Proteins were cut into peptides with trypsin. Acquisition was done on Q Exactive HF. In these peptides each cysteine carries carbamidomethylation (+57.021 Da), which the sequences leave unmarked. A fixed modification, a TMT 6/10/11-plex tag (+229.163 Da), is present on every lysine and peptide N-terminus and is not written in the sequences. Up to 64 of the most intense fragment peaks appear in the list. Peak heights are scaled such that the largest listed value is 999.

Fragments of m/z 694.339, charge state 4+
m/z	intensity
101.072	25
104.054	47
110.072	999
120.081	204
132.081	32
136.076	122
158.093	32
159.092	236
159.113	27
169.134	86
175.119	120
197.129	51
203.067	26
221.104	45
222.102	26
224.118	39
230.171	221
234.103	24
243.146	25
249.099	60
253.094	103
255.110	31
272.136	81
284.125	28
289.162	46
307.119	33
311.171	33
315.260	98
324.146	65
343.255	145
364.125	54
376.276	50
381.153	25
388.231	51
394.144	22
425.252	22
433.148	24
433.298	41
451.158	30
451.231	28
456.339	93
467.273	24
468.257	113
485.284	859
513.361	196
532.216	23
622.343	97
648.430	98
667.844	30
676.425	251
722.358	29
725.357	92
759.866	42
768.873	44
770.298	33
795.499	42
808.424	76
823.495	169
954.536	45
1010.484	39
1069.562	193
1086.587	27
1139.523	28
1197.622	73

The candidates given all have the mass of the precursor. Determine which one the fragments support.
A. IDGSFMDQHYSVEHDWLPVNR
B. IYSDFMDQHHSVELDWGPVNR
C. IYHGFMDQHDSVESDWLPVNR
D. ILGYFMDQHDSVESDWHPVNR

D fits best.

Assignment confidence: near certain, 99%
Annotated peaks: 175.119 is y1 +R | 289.162 is y2 +N | 388.231 is y3 +V | 485.284 is y4 +P | 243.146 is y4++ | 622.343 is y5 +H | 808.424 is y6 +W | 1010.484 is y8 +SD | 1139.523 is y9 +E | 343.255 is b1 +I | 456.339 is b2 +L | 513.361 is b3 +G | 676.425 is b4 +Y | 823.495 is b5 +F | 954.536 is b6 +M | 1069.562 is b7 +D | 1197.622 is b8 +Q | 667.844 is b9++ +H | 725.357 is b10++ +D | 768.873 is b11++ +S | 158.093 is y1-NH3 | 272.136 is y2-NH3 | 467.273 is y4-H2O | 468.257 is y4-NH3 | 759.866 is b11-H2O++ | 315.260 is a1 | 648.430 is a4 | 795.499 is a5 | 169.134 is internal PV-CO | 197.129 is internal PV | 203.067 is internal DS | 253.094 is internal HD | 311.171 is internal PVN | 324.146 is internal WH | 381.153 is internal DQH | 394.144 is internal FMD | 101.072 is immonium Q | 104.054 is immonium M | 110.072 is immonium H | 120.081 is immonium F | 136.076 is immonium Y | 159.092 is immonium W | 230.171 is cleaved tag